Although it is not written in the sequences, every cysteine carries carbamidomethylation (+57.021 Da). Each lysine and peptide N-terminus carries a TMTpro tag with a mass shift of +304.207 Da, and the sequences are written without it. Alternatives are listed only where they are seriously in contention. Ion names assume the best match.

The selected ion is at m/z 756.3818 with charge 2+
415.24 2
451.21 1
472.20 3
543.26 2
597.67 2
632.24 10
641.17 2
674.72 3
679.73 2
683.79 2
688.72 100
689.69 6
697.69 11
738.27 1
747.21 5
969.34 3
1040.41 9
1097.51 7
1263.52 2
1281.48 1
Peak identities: 1040.41 is b6; 1097.51 is b7; 747.21 is precursor-H2O^2; 472.20 is y5; 969.34 is b5; 415.24 is y4; 1263.52 is b9-H2O; 543.26 is y6; 1281.48 is b9
Likeliest peptide: QEYDEAGPSIV
Match probability: 90%
PTMs: only the fixed ones; Formula: C60[13C]7H103N13[15N]2O24; Monoisotopic mass: 1510.7476 Da; Precursor mass error: +1.0 ppm; Share of listed intensity explained: 20%; Bond coverage: 4 of 10; Observed mass: 1510.749 Da; Peptide ends: one end was not made by the enzyme; Stretches of unproven order: Q1-E5, P8-S9, I10-V11

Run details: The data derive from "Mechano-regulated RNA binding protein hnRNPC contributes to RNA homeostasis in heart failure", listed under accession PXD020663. The biological source of the sample is Homo sapiens. The proteins were cleaved with trypsin. Fragmentation by CID; spectra measured on Orbitrap Fusion Lumos. Fragment masses are of low resolution, good to about 0.5 m/z.